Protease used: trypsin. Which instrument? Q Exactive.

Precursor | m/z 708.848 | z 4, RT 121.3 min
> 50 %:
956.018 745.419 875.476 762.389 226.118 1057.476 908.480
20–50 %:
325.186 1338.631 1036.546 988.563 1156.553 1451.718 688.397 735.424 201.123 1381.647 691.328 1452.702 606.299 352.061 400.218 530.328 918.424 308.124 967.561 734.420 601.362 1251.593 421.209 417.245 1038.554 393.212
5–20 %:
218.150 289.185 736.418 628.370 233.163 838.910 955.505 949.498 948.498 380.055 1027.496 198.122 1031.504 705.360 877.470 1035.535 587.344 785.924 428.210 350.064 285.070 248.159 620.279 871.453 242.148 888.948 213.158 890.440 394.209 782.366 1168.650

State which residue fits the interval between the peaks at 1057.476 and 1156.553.
The difference is 99.077, which corresponds to valine (V), residue mass 99.068.

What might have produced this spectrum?
ISGYISTDKYSHVPQVC[Methylthio]YGSALQAAK
Certainty: 99%

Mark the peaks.
mz,ion
218.15,y2
289.19,y3
417.25,y4
530.33,y5
601.36,y6
688.40,y7
745.42,y8
908.48,y9
1057.48,y10
1156.55,y11
1381.65,y13
691.33,y13(2+)
201.12,b2
421.21,b4
1451.72,b13
838.91,b15(2+)
400.22,y4-NH3
393.21,a4
308.12,internal SGY
325.19,internal VPQ

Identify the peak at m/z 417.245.
It is y4 at m/z 417.245: the last 4 residues (QAAK), charge 1+.

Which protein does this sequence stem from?
SED5-binding protein 3 (SFB3, P38810), residues 396 to 421.